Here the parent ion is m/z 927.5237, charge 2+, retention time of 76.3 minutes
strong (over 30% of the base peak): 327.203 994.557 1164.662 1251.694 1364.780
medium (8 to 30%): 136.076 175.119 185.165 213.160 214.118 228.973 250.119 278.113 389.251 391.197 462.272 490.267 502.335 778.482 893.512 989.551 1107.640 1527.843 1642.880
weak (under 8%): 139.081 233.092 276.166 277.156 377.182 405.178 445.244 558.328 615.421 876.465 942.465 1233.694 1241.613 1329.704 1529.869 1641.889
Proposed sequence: LVNYLSGLTDYIIITR
Est. probability: 99%
Other candidates: n/a
Formula: C86H140N20O25
Bonds covered: 14 of 15
Observed mass: 1853.033 Da
Order not fixed by the main ion series: L1-V2
Identified fragments: {"Imm-Y": 136.076, "y1": 175.119, "a2": 185.165, "b2": 213.160, "internal-VN": 214.118, "internal-NY-CO": 250.119, "y2": 276.166, "internal-YL": 277.156, "internal-NY": 278.113, "b3": 327.203, "internal-VNY": 377.182, "y3": 389.251, "internal-NYL": 391.197, "a4": 462.272, "b4": 490.267, "y4": 502.335, "y5": 615.421, "y6": 778.482, "y7": 893.512, "y8": 994.557, "y9": 1107.640, "y10": 1164.662, "y11-H2O": 1233.694, "y11": 1251.694, "y12": 1364.780, "y13": 1527.843, "y14": 1641.889, "y14 isotope": 1642.880}

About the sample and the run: Conditions of this sample: organism: Metallosphaera javensis; material: whole cells; treatment: none (host monoculture). Proteins were cut into peptides with trypsin. Acquisition: HCD on Orbitrap Exploris 480.